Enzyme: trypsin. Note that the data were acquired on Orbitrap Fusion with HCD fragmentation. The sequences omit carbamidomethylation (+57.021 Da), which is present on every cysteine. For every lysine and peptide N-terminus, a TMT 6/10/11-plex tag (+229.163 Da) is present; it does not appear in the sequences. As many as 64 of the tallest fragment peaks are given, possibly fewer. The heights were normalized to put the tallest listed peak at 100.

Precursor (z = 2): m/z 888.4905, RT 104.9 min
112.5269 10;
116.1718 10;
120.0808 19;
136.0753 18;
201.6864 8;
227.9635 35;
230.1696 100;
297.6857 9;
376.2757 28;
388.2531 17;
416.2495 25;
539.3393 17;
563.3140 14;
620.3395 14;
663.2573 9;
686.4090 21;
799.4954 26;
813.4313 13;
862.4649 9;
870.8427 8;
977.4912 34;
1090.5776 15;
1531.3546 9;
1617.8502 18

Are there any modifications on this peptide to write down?
No.

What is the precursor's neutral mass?
Computed: 1774.966 Da. Method: (m/z − 1.00728) × 2.

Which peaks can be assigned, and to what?
120.0808 is immonium F, 136.0753 is immonium Y, 230.1696 is intact tag, 376.2757 is y1, 388.2531 is a1, 416.2495 is b1, 539.3393 is y2, 563.3140 is b2, 620.3395 is b3, 686.4090 is y3, 799.4954 is y4, 862.4649 is b5, 977.4912 is b6, 1090.5776 is b7

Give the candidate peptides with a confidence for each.
WFGLEDLFYK
Estimated confidence: 99%

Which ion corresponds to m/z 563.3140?
Ion b2 is the peak at m/z 563.3140: the first 2 residues (WF), charge 1+.

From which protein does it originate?
Purple acid phosphatase (Dmel\CG1637, Q9VZ58), residues 325 to 334.